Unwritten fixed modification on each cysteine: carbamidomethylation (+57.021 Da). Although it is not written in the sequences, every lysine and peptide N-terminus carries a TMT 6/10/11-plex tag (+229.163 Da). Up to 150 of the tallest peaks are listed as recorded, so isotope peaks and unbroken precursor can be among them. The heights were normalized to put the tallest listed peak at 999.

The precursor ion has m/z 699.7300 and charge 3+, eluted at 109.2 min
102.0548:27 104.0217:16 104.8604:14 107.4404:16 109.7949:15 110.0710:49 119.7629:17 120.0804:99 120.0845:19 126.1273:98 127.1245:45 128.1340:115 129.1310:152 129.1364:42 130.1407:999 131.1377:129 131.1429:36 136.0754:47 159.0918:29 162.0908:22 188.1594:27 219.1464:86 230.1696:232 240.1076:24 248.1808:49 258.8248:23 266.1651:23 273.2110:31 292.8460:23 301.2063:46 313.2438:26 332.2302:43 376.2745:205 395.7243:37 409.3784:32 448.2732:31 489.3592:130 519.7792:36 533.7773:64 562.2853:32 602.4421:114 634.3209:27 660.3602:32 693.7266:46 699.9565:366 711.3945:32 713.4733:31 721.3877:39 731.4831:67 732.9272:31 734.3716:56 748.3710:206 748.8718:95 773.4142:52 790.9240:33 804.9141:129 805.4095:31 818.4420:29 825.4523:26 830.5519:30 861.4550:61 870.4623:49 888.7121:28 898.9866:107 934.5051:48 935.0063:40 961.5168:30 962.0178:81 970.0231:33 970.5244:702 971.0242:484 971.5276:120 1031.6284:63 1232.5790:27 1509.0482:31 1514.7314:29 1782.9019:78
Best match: AFGERFEGGSVELLK 99%
Modifications: only the fixed ones; Chemical formula: C90[13C]8H155N21[15N]2O27; Monoisotopic mass: 2096.1672 Da; Error: +0.5 ppm; Intensity explained: 55%; Cleavages seen: 10 of 14; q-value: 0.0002; From protein: enoyl-CoA hydratase (HADHA, A0ABI7XMS2); Location: 606-620; Neutral mass: 2096.168 Da; Order taken from the database: G3-R5, F6-E7, G9-S10
Peak identities: 102.0548 (Imm-E), 120.0804 (Imm-F), 126.1273 (reporter ion), 127.1245 (reporter ion), 128.1340 (reporter ion), 129.1310 (reporter ion), 129.1364 (reporter ion), 130.1407 (reporter ion), 131.1377 (reporter ion), 131.1429 (reporter ion), 230.1696 (tag ion), 273.2110 (a1), 301.2063 (b1), 376.2745 (y1), 395.7243 (b5++), 448.2732 (b2), 489.3592 (y2), 533.7773 (b7++), 562.2853 (b8++), 602.4421 (y3), 634.3209 (b10++), 693.7266 (parent-H2O+++), 713.4733 (y4-H2O), 731.4831 (y4), 748.3710 (b12++), 748.8718 (b12++ M+1), 773.4142 (b5-NH3), 804.9141 (b13++), 805.4095 (b13++ M+1), 825.4523 (y13++), 830.5519 (y5), 861.4550 (b14++), 898.9866 (y14++), 1031.6284 (y8)

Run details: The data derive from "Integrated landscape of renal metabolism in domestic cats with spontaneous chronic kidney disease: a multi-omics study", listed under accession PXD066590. Sampled organism(s): Felis catus. Sample details: material: kidney medulla. Proteins were proteolysed with trypsin. The instrument in this experiment was Orbitrap Fusion Lumos.